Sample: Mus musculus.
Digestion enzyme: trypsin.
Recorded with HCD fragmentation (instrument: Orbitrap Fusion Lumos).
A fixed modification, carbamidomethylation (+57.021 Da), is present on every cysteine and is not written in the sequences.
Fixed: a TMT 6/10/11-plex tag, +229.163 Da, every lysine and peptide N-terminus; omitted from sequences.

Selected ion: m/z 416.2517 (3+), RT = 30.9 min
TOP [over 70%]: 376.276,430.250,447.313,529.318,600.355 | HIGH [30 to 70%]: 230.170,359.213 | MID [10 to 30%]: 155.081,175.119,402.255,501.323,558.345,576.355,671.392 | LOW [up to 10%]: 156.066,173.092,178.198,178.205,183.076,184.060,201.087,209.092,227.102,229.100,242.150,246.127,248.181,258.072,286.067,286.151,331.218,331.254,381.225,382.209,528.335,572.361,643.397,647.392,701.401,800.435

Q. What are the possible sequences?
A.
1. EAVAAEAK, probability 99%

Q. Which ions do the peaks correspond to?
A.
mz,ion
430.250,b2+
529.318,b3+
376.276,y1+
447.313,y2+
600.355,b4+
359.213,b1+
230.170,whole tag
501.323,a3+
576.355,y3+
402.255,a2+
671.392,b5+
558.345,y3-H2O+
572.361,a4+
331.218,a1+
173.092,int(AE-CO)
647.392,y4+
201.087,int(AE)
643.397,a5+
242.150,int(AVA)
183.076,int(AE-H2O)
800.435,b6+
701.401,y5-NH3+

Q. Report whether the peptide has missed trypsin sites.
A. None present.

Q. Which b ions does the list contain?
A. b1, b2, b3, b4, b5 and b6.

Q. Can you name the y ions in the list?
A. y1, y2, y3 and y4.

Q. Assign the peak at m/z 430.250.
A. m/z 430.250 corresponds to b2+, i.e. the first 2 residues (EA), charge 1+.